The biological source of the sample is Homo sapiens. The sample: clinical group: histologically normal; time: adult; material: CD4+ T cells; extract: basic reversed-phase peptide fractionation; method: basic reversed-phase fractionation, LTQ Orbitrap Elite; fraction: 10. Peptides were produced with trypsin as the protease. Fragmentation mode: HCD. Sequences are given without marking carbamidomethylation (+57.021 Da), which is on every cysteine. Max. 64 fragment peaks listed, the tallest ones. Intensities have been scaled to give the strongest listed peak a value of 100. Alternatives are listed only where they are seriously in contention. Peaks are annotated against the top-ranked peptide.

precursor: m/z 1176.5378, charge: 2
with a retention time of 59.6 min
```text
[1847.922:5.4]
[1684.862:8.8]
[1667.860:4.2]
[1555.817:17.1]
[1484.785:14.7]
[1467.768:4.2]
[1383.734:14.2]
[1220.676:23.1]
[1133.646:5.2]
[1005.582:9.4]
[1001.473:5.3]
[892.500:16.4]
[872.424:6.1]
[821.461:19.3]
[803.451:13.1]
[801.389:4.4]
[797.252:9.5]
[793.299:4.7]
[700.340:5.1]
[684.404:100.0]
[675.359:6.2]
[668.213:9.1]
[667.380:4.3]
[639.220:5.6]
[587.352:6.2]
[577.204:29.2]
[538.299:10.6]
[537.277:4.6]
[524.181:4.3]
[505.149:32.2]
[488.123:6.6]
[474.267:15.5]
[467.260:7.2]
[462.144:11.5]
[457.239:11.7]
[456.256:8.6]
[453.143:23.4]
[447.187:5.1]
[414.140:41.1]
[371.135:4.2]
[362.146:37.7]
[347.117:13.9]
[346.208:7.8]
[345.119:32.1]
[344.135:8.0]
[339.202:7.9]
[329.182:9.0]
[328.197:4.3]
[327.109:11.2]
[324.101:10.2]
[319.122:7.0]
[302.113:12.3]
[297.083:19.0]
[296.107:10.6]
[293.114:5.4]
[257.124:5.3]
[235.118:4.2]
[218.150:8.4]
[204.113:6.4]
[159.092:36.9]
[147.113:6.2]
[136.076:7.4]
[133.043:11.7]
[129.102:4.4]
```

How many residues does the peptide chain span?
Its length is 19 residues.

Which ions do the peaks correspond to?
147.113 y1
218.150 y2
346.208 y3
474.267 y4
587.352 y5
684.404 y6
821.461 y7
892.500 y8
1005.582 y9
1133.646 y10
1220.676 y11
1383.734 y12
1484.785 y13
1555.817 y14
1684.862 y15
1847.922 y16
345.119 b2
505.149 b3
668.213 b4
797.252 b5
129.102 y1-18
328.197 y3-18
329.182 y3-17
456.256 y4-18
457.239 y4-17
667.380 y6-17
1467.768 y13-17
327.109 b2-18
235.118 internal HP
257.124 internal QQ
293.114 internal YE
296.107 internal CY-28
319.122 internal WC-28
324.101 internal CY
339.202 internal PIQ
347.117 internal WC
453.143 internal CYE
467.260 internal PIQQ
524.181 internal CYEA
538.299 internal PIQQA
639.220 internal WCYE
133.043 immonium C(cam)
136.076 immonium Y
159.092 immonium W

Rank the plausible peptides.
(carb)-DWCYEATYSQLAHPIQQAK
Match confidence: confident

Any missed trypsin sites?
None were missed.

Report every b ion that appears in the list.
b2, b3, b4 and b5.

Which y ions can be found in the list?
y1, y2, y3, y4, y5, y6, y7, y8, y9, y10, y11, y12, y13, y14, y15 and y16.